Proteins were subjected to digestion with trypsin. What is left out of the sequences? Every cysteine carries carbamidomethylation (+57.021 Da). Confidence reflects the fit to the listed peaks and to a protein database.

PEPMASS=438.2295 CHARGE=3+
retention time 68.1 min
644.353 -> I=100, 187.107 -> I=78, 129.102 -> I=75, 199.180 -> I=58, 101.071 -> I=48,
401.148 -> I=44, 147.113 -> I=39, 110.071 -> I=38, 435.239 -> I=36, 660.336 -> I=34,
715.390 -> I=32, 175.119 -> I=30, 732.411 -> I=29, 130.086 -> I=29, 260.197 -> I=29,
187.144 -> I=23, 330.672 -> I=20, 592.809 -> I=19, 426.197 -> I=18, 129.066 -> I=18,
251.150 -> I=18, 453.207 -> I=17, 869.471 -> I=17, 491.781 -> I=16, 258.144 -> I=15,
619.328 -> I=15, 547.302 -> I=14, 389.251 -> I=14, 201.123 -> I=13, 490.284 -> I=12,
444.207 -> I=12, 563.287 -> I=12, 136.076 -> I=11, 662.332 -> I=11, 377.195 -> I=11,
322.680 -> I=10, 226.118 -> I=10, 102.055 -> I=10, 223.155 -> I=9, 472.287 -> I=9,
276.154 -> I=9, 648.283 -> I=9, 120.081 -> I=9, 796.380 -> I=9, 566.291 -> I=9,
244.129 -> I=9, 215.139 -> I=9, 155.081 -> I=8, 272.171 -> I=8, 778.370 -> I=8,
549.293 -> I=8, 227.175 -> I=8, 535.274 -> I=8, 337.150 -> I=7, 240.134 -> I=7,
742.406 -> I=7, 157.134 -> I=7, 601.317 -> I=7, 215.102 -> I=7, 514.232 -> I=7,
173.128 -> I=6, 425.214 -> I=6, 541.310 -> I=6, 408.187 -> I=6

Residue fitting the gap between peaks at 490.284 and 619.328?
Spacing 129.044 -> glutamate (E), residue mass 129.043.

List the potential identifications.
GASDIHIETLEK
Estimated confidence: 0.99
Close rivals: nothing close

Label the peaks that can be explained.
m/z 101.071: a2
m/z 102.055: immonium E
m/z 110.071: immonium H
m/z 129.066: b2
m/z 129.102: y1-H2O
m/z 130.086: y1-NH3
m/z 147.113: y1
m/z 258.144: y2-H2O
m/z 276.154: y2
m/z 426.197: b5-H2O
m/z 435.239: y7^2+
m/z 444.207: b5
m/z 453.207: internal SDIH
m/z 490.284: y4
m/z 491.781: y8^2+
m/z 549.293: y9^2+
m/z 592.809: y10^2+
m/z 601.317: y5-H2O
m/z 619.328: y5
m/z 715.390: y6-NH3
m/z 732.411: y6
m/z 869.471: y7

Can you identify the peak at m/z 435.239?
m/z 435.239 corresponds to y7^2+, i.e. the last 7 residues (HIETLEK), charge 2+.

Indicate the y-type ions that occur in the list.
y1, y2, y4, y5, y6, y7, y8, y9 and y10.

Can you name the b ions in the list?
b2 and b5.